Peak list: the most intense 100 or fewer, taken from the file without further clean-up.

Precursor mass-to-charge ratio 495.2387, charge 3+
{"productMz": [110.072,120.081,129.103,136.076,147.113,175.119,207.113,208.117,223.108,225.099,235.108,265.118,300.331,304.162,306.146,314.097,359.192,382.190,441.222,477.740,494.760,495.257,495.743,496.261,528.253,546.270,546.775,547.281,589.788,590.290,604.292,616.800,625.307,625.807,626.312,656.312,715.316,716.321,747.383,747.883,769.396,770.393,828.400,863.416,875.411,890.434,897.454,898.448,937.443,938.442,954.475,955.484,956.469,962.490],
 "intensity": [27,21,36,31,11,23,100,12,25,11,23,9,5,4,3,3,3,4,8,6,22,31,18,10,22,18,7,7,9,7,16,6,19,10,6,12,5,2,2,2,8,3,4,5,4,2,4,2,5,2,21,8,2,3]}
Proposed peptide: SFASHGQLQSHER
Match confidence: 99%
Mods: none
Precursor error: -1.4 ppm
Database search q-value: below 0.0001
Protein match: RIKEN cDNA A630089N07 gene (A630089N07Rik, A0A338P6Q3)
Organism: Mus musculus
Stretches of unproven order: S1-F2
Ions assigned: 207.113 a_2, 110.072 Imm-H, 175.119 y_1, 235.108 b_2, 528.253 y_4, 120.081 Imm-F, 954.475 y_8, 625.307 y_11^2, 546.270 y_9^2, 656.312 y_5, 208.117 a_2 13C, 225.099 internal SH, 625.807 y_11^2 13C, 589.788 y_10^2, 955.484 y_8 13C, 769.396 y_6, 441.222 y_3, 590.290 y_10^2 13C, 546.775 y_9^2 13C, 547.281 y_9^2 13C2, 477.740 y_8^2, 626.312 y_11^2 13C2, 715.316 b_7, 937.443 y_8-NH3, 304.162 y_2, 897.454 y_7, 828.400 b_8, 770.393 y_6 13C, 306.146 b_3, 716.321 b_7 13C, 956.469 b_9, 938.442 y_8-NH3 13C

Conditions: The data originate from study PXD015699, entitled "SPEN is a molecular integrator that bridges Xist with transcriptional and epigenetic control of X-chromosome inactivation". Sample species: Mus musculus. Conditions of this sample: material: nuclear extract; extract: GFP-trap immunoprecipitate. Protease for the digest: trypsin. The mass spectrometer used was Q Exactive HF-X, with HCD as the fragmentation method.